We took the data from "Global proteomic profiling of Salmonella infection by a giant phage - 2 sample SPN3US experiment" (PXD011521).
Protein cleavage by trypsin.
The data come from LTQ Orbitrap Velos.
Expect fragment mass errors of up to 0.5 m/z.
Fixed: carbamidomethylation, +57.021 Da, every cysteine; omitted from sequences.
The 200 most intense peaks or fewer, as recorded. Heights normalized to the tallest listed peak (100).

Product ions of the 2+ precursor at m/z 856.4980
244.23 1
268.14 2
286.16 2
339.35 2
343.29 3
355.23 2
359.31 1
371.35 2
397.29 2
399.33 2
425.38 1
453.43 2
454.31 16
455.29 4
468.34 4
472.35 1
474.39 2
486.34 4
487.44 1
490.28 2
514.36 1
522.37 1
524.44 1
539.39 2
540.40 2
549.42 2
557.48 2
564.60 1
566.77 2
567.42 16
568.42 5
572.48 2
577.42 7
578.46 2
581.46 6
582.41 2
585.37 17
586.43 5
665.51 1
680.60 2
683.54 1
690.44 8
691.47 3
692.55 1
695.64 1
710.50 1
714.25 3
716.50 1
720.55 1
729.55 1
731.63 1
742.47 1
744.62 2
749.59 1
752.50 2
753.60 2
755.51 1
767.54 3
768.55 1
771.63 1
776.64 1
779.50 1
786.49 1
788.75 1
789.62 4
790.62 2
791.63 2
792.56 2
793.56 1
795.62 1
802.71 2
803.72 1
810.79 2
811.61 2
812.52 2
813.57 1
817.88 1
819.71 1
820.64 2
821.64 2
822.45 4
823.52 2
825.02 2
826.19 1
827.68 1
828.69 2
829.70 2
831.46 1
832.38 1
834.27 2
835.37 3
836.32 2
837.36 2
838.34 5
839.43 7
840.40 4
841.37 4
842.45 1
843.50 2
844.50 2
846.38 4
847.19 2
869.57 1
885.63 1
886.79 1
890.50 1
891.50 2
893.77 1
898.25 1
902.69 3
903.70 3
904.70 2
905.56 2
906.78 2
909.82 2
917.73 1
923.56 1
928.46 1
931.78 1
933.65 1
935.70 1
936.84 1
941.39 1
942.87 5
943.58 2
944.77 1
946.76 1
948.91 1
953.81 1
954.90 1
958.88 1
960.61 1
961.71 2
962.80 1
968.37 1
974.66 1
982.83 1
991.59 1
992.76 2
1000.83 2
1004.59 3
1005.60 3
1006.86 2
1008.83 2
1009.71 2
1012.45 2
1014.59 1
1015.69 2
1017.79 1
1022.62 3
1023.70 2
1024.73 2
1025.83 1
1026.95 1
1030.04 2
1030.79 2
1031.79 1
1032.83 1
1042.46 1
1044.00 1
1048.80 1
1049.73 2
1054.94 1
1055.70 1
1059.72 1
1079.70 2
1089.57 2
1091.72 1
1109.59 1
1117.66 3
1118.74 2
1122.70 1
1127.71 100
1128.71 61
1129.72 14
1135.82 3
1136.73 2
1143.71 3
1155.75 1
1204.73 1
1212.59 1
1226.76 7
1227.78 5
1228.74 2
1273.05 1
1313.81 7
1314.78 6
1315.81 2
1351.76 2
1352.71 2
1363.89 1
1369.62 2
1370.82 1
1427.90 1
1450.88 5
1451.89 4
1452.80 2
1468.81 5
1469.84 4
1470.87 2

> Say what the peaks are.
286.16 b3; 343.29 y3; 399.33 b4; 468.34 b5-H2O; 486.34 b5; 487.44 b5 13C; 490.28 y4; 567.42 b6-H2O; 568.42 b6-H2O 13C; 577.42 y5; 578.46 y5 13C; 585.37 b6; 586.43 b6 13C; 690.44 y6; 691.47 y6 13C; 789.62 y7; 790.62 y7 13C; 902.69 y8; 1004.59 b10-H2O; 1022.62 b10; 1023.70 b10 13C; 1117.66 b11-H2O; 1127.71 y10; 1128.71 y10 13C; 1135.82 b11; 1136.73 b11 13C; 1226.76 y11; 1227.78 y11 13C; 1313.81 y12; 1314.78 y12 13C; 1450.88 b14-H2O; 1468.81 b14; 1469.84 b14 13C

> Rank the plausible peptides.
1) VADLSVPQLVLSFVPK 0.99

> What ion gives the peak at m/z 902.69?
Ion: y8. m/z: 902.69. Corresponds to the last 8 residues (LVLSFVPK), charge 1+.

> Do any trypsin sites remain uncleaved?
None were missed.